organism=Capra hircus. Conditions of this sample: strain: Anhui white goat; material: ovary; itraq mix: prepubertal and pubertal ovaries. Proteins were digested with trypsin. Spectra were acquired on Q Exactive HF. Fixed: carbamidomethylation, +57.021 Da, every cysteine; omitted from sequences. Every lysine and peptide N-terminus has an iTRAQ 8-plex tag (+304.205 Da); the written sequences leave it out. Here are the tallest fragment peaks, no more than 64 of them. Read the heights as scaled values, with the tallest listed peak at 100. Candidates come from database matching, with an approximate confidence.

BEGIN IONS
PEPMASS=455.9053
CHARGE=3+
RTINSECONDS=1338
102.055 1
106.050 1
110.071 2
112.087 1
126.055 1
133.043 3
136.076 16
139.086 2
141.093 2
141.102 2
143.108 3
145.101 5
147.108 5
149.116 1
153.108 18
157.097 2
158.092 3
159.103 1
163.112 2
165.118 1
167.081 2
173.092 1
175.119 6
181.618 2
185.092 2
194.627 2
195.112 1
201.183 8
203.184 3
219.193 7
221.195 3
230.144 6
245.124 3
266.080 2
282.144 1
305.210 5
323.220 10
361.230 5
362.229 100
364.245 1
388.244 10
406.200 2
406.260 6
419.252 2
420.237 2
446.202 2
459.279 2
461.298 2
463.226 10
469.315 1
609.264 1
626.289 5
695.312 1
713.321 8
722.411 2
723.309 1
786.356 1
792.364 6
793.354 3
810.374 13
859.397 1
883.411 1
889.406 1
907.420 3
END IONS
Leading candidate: GPPPSYGGSSR
Chance of being right: 0.99
PTMs: only the fixed ones
Elemental formula: C52[13C]7H92N17[15N]O19
Calculated monoisotopic mass: 1364.6991 Da
Precursor error: -3.7 ppm
Bonds covered: 8 of 10
Organism: Capra hircus
Measured neutral mass: 1364.694 Da
Order not shown by the fragments: G8-S10
Ions assigned: 175.119 [y1 +R], 406.200 [y4 +GSS], 463.226 [y5 +G], 626.289 [y6 +Y], 713.321 [y7 +S], 810.374 [y8 +P], 907.420 [y9 +P], 362.229 [b1 +G], 459.279 [b2 +P], 158.092 [y1-17], 245.124 [y2-17], 446.202 [y5-17], 609.264 [y6-17], 695.312 [y7-18], 792.364 [y8-18], 793.354 [y8-17], 889.406 [y9-18], 722.411 [b5-18], 157.097 [internal PS-28], 167.081 [internal PS-18], 185.092 [internal PS], 195.112 [internal PP], 282.144 [internal PPS], 112.087 [imm. R-17], 136.076 [imm. Y], 305.210 [tag ion]